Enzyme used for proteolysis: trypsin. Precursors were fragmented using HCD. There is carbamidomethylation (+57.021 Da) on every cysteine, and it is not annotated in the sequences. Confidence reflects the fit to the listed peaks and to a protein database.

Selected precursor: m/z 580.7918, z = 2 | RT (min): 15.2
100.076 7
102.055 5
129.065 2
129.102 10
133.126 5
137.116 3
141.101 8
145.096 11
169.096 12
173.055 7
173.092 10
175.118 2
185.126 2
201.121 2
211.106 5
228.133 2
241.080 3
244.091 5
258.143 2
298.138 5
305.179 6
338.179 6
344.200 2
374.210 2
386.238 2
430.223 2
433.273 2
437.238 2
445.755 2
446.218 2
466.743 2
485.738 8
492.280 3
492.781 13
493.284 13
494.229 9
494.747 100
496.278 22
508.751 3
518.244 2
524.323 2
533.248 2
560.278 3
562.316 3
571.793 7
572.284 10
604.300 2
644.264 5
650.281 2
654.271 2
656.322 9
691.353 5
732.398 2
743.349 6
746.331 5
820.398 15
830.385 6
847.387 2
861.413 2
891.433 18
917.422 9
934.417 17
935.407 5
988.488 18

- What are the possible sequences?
  ATPAEEEKTGK 99%

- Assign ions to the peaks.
  imm E at 102.055, y1-H2O at 129.102, internal-PA-CO at 141.101, a2 at 145.096, internal-PA at 169.096, b2 at 173.092, internal-EK at 258.143, internal-PAE at 298.138, y3 at 305.179, y4 at 433.273, y8^2 at 446.218, y9-H2O^2 at 485.738, y9^2 at 494.747, y5 at 562.316, y6 at 691.353, y7 at 820.398, y8 at 891.433, y9 at 988.488

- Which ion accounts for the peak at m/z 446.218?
  The ion y8^2 gives the peak at m/z 446.218; it corresponds to the last 8 residues (AEEEKTGK), charge 2+.

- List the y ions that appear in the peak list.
  y3, y4, y5, y6, y7, y8 and y9.